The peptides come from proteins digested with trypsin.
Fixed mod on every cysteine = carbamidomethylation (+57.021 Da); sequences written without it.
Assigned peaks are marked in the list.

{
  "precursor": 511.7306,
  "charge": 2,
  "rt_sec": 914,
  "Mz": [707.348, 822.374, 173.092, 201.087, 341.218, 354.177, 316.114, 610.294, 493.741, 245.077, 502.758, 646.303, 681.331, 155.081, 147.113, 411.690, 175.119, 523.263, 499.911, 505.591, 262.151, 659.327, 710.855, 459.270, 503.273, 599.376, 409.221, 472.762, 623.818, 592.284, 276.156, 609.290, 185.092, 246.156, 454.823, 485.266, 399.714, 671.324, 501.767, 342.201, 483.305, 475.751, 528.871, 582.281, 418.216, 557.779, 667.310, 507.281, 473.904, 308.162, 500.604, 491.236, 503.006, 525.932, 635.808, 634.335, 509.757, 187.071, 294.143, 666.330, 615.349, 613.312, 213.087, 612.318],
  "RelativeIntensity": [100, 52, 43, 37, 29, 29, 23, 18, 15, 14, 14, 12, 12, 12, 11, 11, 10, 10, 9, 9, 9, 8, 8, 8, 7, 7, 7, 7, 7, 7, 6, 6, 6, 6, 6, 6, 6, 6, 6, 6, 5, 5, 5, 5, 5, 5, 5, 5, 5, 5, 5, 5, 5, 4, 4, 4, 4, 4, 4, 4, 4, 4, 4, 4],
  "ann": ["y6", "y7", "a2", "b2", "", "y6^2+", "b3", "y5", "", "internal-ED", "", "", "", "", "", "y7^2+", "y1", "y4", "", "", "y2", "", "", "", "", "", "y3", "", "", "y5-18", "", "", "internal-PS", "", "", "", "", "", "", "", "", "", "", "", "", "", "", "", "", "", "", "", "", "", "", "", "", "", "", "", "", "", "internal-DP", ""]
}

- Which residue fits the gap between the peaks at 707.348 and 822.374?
  The difference is 115.026, which corresponds to aspartate (D), residue mass 115.027.

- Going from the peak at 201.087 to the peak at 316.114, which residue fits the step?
  The gap equals 115.027 and corresponds to aspartate (D), which has a residue mass of 115.027.

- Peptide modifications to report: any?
  Negative.

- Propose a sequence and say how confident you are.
  AEDPSNFSR
ID confidence: 0.99